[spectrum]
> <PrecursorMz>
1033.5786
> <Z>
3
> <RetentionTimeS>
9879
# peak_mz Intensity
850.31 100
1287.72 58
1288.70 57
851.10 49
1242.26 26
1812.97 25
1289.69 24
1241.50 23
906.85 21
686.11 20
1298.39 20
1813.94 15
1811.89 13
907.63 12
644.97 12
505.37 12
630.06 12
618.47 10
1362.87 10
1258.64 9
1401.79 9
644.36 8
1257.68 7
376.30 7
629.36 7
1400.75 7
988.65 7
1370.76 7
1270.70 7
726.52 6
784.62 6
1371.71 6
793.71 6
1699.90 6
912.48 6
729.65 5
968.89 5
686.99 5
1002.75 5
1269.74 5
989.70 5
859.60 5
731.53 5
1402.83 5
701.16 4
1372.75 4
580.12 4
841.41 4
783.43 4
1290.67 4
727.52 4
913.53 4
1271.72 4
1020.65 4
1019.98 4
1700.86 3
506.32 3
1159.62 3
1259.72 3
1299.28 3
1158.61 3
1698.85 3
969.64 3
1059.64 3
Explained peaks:
376.30: y_1
505.37: y_2
506.32: y_2 iso1
618.47: y_3
644.36: y_9++
686.11: b_11++
701.16: y_10++
726.52: b_5
727.52: b_5 iso1
729.65: b_12++
731.53: y_4
784.62: b_13-H2O++
850.31: b_14++
859.60: y_5
906.85: b_15++
988.65: y_6
989.70: y_6 iso1
1020.65: b_17++
1059.64: y_7
1158.61: b_9
1241.50: b_21++
1257.68: b_10
1269.74: y_9-H2O
1270.70: y_9-NH3
1271.72: y_9-NH3 iso1
1287.72: y_9
1288.70: y_9 iso1
1370.76: b_11
1371.71: b_11 iso1
1400.75: y_10
1698.85: b_14
1811.89: b_15
Likeliest peptide: [TMT6plex]-VLQGVN[Deamidated]GEMVLSQLLPMAEQLLEK[TMT6plex] (prob. 0.90)
Calculated monoisotopic mass: 3097.7173 Da | Matched intensity: 58% | Cleavages seen: 14 of 23 | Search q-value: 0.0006 | Observed mass: 3097.714 Da

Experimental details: The sample was taken from Homo sapiens. Proteolytic enzyme: trypsin. Run on Orbitrap Fusion Lumos, fragmented with CID. Fragment masses are of low resolution, good to about 0.5 m/z.